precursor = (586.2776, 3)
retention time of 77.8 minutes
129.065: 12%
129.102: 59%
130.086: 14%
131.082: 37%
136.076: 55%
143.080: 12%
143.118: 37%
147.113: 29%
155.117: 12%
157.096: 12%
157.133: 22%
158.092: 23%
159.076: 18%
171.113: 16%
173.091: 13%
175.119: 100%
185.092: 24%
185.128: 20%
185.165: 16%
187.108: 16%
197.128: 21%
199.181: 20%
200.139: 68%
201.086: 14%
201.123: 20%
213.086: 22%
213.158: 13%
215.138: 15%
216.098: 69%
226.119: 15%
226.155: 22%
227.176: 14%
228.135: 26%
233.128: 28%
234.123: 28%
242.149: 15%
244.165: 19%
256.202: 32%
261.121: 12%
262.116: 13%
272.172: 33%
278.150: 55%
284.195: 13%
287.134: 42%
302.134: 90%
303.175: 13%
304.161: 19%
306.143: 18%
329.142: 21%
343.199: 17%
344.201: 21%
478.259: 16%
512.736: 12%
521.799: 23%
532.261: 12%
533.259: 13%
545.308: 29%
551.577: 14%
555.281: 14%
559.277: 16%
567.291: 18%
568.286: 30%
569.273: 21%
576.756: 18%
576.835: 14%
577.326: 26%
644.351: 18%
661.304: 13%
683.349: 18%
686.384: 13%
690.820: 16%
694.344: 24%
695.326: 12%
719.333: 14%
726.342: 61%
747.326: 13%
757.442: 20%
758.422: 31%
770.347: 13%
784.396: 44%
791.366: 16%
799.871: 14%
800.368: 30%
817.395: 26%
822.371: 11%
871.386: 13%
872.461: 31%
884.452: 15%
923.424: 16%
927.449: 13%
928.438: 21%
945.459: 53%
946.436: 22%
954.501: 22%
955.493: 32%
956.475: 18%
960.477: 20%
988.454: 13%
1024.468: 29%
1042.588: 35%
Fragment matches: 175.119 -> y1, 822.371 -> y6, 923.424 -> y7, 1024.468 -> y8, 512.736 -> y8^2, 690.820 -> y11^2, 726.342 -> y12^2, 799.871 -> y13^2, 159.076 -> b1, 306.143 -> b2, 158.092 -> y1-NH3, 694.344 -> y12-CH4SO^2, 791.366 -> y13-NH3^2, 131.082 -> a1, 278.150 -> a2
Candidates, best first:
* [Carbamidomethyl]-TFAEQVTTEEM[Oxidation]NKR, 0.85
Molecular formula: C72H117N21O28S
Theoretical neutral mass: 1755.8098 Da
Error: +0.7 ppm
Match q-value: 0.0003
Measured neutral mass: 1755.811 Da
Order taken from the database: E4-V6, E9-K13

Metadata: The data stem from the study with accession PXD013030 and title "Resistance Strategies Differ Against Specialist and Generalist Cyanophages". Conditions of this sample: organism: Synechococcus; treatment: cyanophage infection. The protein sample was treated with trypsin for digestion. The mass spectrometer used was Q Exactive, with HCD as the fragmentation method.